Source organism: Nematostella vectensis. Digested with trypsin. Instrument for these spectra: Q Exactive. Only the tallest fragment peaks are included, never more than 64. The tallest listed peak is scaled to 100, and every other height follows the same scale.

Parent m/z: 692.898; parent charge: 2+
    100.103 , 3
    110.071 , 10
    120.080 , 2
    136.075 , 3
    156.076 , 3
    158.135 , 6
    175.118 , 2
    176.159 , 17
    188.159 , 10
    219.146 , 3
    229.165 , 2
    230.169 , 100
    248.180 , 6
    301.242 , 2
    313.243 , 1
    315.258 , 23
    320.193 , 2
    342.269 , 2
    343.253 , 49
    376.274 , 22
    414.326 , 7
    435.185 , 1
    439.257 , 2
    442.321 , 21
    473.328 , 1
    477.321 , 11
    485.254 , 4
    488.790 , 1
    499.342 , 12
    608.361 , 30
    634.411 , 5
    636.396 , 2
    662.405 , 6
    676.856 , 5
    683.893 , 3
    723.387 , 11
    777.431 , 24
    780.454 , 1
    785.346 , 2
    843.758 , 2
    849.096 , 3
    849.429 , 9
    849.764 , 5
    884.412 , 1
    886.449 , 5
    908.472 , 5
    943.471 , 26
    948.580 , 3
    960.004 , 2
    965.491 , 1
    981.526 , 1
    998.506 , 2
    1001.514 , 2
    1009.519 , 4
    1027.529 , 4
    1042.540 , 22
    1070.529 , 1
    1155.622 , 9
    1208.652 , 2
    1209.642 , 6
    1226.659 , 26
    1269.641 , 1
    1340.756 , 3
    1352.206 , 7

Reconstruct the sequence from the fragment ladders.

The neutral mass of the precursor (m/z 692.898, 2+) is 1383.781 Da.

Series: y; read from: C-terminus; start: water plus a proton (19.018):
y1 376.274: +357.256 = K(+229.16)
y2 477.321: +101.047 = T
y3 608.361: +131.040 = M
y4 723.387: +115.026 = D
y5 886.449: +163.062 = Y
y6 943.471: +57.022 = G
y7 1042.540: +99.069 = V
Delta (MH+ - last y): 342.25 = L/I with the terminal +229.16

Reading from the N-terminal end, the b series starts at a proton (1.007):
b1 343.253: +342.246 = L/I with the terminal +229.16
b2 442.321: +99.068 = V
b3 499.342: +57.021 = G
b4 662.405: +163.063 = Y
b5 777.431: +115.026 = D
b6 908.472: +131.041 = M
b7 1009.519: +101.047 = T
Step from the last b ion to MH+ less water: 357.26 = K(+229.16)

The spectrum is assigned to (tmt)-LVGYDMTK(tmt), calculated mass 1383.784 Da. Caveat: nothing in these steps tells L from I.

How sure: secure
Labelled peaks:
376.274  y1 +K(tmt)
477.321  y2 +T
608.361  y3 +M
723.387  y4 +D
886.449  y5 +Y
943.471  y6 +G
1042.540  y7 +V
343.253  b1 +(tmt)-L
442.321  b2 +V
499.342  b3 +G
662.405  b4 +Y
777.431  b5 +D
908.472  b6 +M
1009.519  b7 +T
315.258  a1
414.326  a2
634.411  a4
981.526  a7
683.893  parent-H2O^2+
435.185  int. VGYD
136.075  Y immonium
230.169  cleaved tag